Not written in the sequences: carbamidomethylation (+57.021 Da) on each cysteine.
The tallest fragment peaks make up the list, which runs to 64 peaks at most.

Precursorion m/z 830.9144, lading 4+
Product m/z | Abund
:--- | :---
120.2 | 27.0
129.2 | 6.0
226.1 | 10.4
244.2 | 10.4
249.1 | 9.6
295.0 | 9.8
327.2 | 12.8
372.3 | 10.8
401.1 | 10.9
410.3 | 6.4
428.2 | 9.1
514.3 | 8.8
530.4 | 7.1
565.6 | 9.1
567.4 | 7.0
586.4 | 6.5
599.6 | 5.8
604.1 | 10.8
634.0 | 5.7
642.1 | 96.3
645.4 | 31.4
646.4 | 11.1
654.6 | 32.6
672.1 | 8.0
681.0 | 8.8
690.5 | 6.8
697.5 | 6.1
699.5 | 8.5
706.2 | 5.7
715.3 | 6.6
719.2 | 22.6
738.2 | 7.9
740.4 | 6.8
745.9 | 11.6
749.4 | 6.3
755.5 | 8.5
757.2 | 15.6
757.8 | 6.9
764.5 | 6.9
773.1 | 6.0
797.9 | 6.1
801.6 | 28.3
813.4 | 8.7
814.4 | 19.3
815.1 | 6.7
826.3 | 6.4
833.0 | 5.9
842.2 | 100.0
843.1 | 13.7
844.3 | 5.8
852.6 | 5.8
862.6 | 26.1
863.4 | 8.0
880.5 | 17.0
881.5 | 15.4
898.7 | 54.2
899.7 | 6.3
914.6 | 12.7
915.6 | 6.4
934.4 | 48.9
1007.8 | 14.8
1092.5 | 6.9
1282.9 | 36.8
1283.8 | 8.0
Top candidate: MYIHTSFPN[+0.9840]NTFALGLDDPGTILWQDKPK 0.75; else MYIHTSFPNN[+0.9840]TFALGLDDPGTILWQDKPK 0.20
From protein: Methanol dehydrogenase, alpha subunit (mxaF, A0A1P8QPB7)
Organism: Methylorubrum extorquens
Assigned peaks, taking the likeliest candidate: 244.2: y2+; 372.3: y3+; 801.6: y6+; 914.6: y7+; 514.3: y8++; 1282.9: y11+; 642.1: y11++; 699.5: y12++; 757.2: y13++; 813.4: y14++; 842.2: y15++; 898.7: y16++; 599.6: y16+++; 934.4: y17++; 1007.8: y18++; 672.1: y18+++; 880.5: b7+; 1092.5: b9+; 604.1: b10++; 654.6: b11++; 129.2: y1-H2O+; 715.3: b6-H2O+; 862.6: b7-H2O+; 645.4: b11-H2O++; 120.2: Imm-F; 863.4: b7-H2O+ isotope; 915.6: y7+ isotope; 1283.8: y11+ isotope

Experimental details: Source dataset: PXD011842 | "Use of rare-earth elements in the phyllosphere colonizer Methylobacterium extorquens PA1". Organism of origin: Methylorubrum extorquens PA1. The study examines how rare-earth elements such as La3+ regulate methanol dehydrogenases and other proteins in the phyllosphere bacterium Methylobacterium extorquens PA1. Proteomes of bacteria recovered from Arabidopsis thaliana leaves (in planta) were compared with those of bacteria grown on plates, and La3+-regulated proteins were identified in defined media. Conditions of this sample: strain: PA1; material: bacterial cells. Peptides were produced with trypsin as the protease. Instrument and fragmentation method: Orbitrap Fusion, HCD. MS2 resolution: low (0.5 m/z tolerance).